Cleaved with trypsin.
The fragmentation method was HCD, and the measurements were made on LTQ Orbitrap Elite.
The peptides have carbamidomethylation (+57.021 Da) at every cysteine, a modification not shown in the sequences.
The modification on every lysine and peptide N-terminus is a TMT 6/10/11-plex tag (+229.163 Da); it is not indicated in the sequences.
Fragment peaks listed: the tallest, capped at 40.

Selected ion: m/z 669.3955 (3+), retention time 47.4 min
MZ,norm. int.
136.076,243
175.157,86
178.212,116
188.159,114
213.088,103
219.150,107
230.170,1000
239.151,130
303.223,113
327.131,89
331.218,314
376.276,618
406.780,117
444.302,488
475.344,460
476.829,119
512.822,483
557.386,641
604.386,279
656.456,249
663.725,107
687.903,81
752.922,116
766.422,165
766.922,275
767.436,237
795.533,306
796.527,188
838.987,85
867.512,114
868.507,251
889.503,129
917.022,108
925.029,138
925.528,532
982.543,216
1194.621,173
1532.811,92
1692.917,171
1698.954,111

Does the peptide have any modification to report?
Nope.

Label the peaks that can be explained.
* 136.076 = immonium Y
* 213.088 = internal PD
* 230.170 = tag ion
* 303.223 = a1
* 327.131 = internal PDN
* 331.218 = b1
* 376.276 = y1
* 406.780 = b5^2
* 444.302 = b2
* 475.344 = y2
* 512.822 = b7^2
* 557.386 = b3
* 604.386 = y3
* 656.456 = b4
* 663.725 = precursor-NH3^3
* 766.422 = b11^2
* 766.922 = b11^2 M+1
* 795.533 = b5-NH3
* 982.543 = y6
* 1194.621 = y8

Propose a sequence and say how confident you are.
TLIVRPDNTYEVK, 0.99

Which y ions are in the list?
y1, y2, y3, y6 and y8.

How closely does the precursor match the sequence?
m/z calculated: 669.3944. Resulting error: +1.6 ppm.